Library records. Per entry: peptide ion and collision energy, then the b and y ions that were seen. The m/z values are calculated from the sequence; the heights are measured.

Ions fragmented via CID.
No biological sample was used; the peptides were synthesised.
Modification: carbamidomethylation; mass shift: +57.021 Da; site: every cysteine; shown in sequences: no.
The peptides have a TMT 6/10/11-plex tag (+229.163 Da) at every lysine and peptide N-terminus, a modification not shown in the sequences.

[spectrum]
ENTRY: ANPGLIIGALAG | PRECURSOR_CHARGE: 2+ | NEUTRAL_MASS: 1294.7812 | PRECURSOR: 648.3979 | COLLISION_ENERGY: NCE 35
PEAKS
501.303  100% = y6; 795.493  100% = b6
908.577  50% = b7; 1036.635  50% = b9

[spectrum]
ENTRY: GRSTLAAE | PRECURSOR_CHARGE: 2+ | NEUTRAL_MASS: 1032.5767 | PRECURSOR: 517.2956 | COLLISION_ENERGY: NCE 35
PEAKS
443.769  100% = b7(2+); 408.250  63% = b6(2+)
443.293  18% = b2; 815.494  16% = b6
631.372  15% = b4; 372.732  13% = b5(2+)
219.098  11% = y2; 504.266  11% = y5
591.298  9% = y6; 316.190  8% = b4(2+)
886.531  8% = b7; 530.325  6% = b3
744.457  6% = b5; 290.135  4% = y3
148.060  3% = y1; 287.192  3% = b1
374.203  2% = y7(2+); 403.219  2% = y4
747.400  2% = y7

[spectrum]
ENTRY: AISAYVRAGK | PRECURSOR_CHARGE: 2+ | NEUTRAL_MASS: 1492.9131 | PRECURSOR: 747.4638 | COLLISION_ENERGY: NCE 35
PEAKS
1080.636  100% = y8; 301.207  52% = b1
1193.720  52% = y9; 504.334  45% = y3
414.291  43% = b2; 376.276  42% = y1
735.424  38% = b5; 572.361  32% = b4
922.567  32% = y6; 834.492  30% = b6
660.435  26% = y4; 993.604  26% = y7
501.323  25% = b3; 759.504  18% = y5
597.364  17% = y9(2+); 559.830  15% = b9(2+)
990.593  15% = b7; 433.297  13% = y2
497.306  10% = y7(2+); 1118.652  10% = b9
495.800  9% = b7(2+); 1061.630  6% = b8
531.319  4% = b8(2+); 540.822  2% = y8(2+)
461.787  1% = y6(2+)

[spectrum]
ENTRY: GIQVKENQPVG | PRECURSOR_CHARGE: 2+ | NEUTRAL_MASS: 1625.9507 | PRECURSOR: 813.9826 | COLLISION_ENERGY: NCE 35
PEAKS
678.406  100% = b8(2+); 776.467  60% = b10(2+)
726.932  28% = b9(2+); 614.348  16% = y9(2+)
557.355  13% = b6(2+); 400.276  6% = b2
627.403  6% = b4; 1227.746  6% = b7
528.334  5% = b3; 1355.805  5% = b8
670.890  4% = y10(2+); 1000.562  4% = y7
287.192  3% = b1; 492.834  3% = b5(2+)
500.785  3% = y7(2+); 643.305  3% = y6
1099.631  3% = y8; 272.160  2% = y3
514.262  2% = y5; 984.661  2% = b5
1113.703  2% = b6; 1452.858  2% = b9
550.319  1% = y8(2+)

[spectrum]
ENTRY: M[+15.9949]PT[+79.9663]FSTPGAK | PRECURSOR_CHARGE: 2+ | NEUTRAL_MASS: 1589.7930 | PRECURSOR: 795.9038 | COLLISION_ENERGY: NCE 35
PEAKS
936.535  100% = y7; 601.387  95% = y4
377.206  55% = b1; 702.435  44% = y5
1214.602  32% = y9; 1117.549  24% = y8
1215.532  24% = b9; 376.276  22% = y1
789.467  12% = y6; 889.373  8% = b5
504.334  5% = y3; 655.272  5% = b3
559.278  4% = y8(2+); 447.313  3% = y2
607.805  3% = y9(2+); 474.258  2% = b2
990.421  2% = b6; 1087.473  2% = b7
351.721  1% = y5(2+); 468.771  1% = y7(2+)
802.341  1% = b4; 1144.495  1% = b8

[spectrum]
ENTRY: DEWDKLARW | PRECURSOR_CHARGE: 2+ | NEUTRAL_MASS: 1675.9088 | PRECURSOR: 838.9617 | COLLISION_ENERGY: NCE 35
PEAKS
775.346  100% = b4; 666.867  92% = y8(2+)
902.577  87% = y5; 736.917  63% = b8(2+)
658.866  24% = b7(2+); 451.792  18% = y5(2+)
602.345  16% = y7(2+); 345.197  14% = b1
1332.726  13% = y8; 1203.684  12% = y7
474.240  9% = b2; 623.348  7% = b6(2+)
1316.725  6% = b7; 660.319  5% = b3
1017.604  5% = y6; 1132.604  4% = b5
509.306  3% = y6(2+); 545.319  3% = y4
566.806  3% = b5(2+); 1245.688  3% = b6
273.163  2% = y4(2+); 432.235  2% = y3
361.198  1% = y2

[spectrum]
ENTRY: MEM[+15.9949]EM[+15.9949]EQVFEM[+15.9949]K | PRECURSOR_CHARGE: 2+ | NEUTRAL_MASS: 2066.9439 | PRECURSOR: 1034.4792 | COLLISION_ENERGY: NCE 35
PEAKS
799.422  100% = y4; 490.253  67% = b2
523.311  67% = y2; 1269.536  67% = b8
652.354  33% = y3; 766.331  33% = b4
1545.647  33% = b10

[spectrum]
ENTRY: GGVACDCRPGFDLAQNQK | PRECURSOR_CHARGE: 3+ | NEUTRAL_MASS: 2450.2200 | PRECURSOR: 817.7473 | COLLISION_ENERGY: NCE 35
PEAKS
789.376  100% = b6; 831.933  72% = y12(2+)
761.342  45% = b12(2+); 930.557  37% = y6
376.276  15% = y1; 751.917  13% = y11(2+)
630.295  11% = b10(2+); 673.867  10% = y10(2+)
674.349  10% = b5; 1346.727  10% = y10
553.258  9% = b8(2+); 746.436  9% = y4
917.432  8% = b15(2+); 618.377  7% = y3
889.446  7% = y13(2+); 1038.483  7% = b17(2+)
703.829  6% = b11(2+); 853.403  6% = b14(2+)
1004.980  6% = y15(2+); 443.282  5% = b3
504.334  4% = y2; 514.319  4% = b4
601.784  4% = b9(2+); 974.454  4% = b16(2+)
1045.584  4% = y7; 1259.582  4% = b10
969.462  3% = y14(2+); 1083.025  3% = y17(2+)
287.192  2% = b1; 344.213  2% = b2
596.830  2% = y8(2+); 949.407  2% = b7
1054.514  2% = y16(2+); 1105.508  2% = b8
1192.652  2% = y8; 1406.651  2% = b11
373.722  1% = y4(2+); 523.296  1% = y7(2+)
625.341  1% = y9(2+); 1249.674  1% = y9
1521.678  1% = b12

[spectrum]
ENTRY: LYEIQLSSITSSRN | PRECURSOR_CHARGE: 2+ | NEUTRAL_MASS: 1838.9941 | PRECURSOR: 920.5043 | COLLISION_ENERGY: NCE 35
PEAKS
854.478  100% = b13(2+); 876.503  86% = b5
635.360  57% = b3; 748.444  28% = b4
1205.648  28% = y11; 989.587  27% = b6
851.422  26% = y8; 1092.564  26% = y10
1497.754  26% = y13; 1076.619  20% = b7
343.254  19% = b1; 964.506  19% = y9
506.318  17% = b2; 1334.691  16% = y12
764.390  11% = y7; 564.274  9% = y5
749.381  7% = y13(2+); 1163.651  6% = b8
546.786  5% = y10(2+); 1377.783  5% = b10
677.358  4% = y6; 1276.735  4% = b9
463.226  2% = y4; 376.194  1% = y3

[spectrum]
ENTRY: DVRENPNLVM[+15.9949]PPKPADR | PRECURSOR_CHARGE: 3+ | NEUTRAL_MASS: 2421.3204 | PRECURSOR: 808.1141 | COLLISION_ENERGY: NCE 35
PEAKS
1124.612  100% = b16(2+); 633.854  60% = b9(2+)
1009.599  50% = y7; 707.372  40% = b10(2+)
505.303  30% = y7(2+); 729.409  30% = b4
527.778  20% = b7(2+); 584.320  20% = b8(2+)
790.445  20% = y12(2+); 1039.573  20% = y16(2+)
345.197  10% = b1; 755.898  10% = b11(2+)
912.546  10% = y6; 983.053  10% = b13(2+)

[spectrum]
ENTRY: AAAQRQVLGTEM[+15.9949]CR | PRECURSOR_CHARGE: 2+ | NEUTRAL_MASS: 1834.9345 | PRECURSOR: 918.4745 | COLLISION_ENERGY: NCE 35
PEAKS
1354.764  100% = b11; 855.500  64% = b6
831.419  39% = b13(2+); 1067.652  33% = b8
727.441  30% = b5; 482.185  21% = y3
677.886  21% = b11(2+); 882.381  18% = y7
954.568  18% = b7; 769.297  15% = y6
571.340  12% = b4; 1225.721  12% = b10
335.150  9% = y2; 372.244  9% = b2
443.282  9% = b3; 613.364  9% = b10(2+)
751.403  9% = b12(2+); 1109.508  9% = y9
1124.674  9% = b9; 1661.830  9% = b13
301.207  6% = b1; 633.308  6% = y10(2+)
697.337  6% = y11(2+); 732.856  6% = y12(2+)
768.375  6% = y13(2+); 981.449  6% = y8
477.788  3% = b7(2+); 534.330  3% = b8(2+)
562.841  3% = b9(2+); 611.228  3% = y4
712.275  3% = y5

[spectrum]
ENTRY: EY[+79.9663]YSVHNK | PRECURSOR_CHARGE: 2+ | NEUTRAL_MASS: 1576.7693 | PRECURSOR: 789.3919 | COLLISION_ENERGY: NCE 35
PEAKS
726.446  100% = y4; 627.378  94% = y3
376.276  71% = y1; 490.319  66% = y2
1202.508  24% = b7; 765.306  23% = b3
1088.465  20% = b6; 601.758  16% = b7(2+)
602.242  16% = b2; 610.289  16% = y7(2+)
488.774  12% = y6(2+); 359.213  11% = b1
544.736  10% = b6(2+); 1219.571  3% = y7
363.727  2% = y4(2+); 407.243  2% = y5(2+)
813.478  2% = y5; 951.406  2% = b5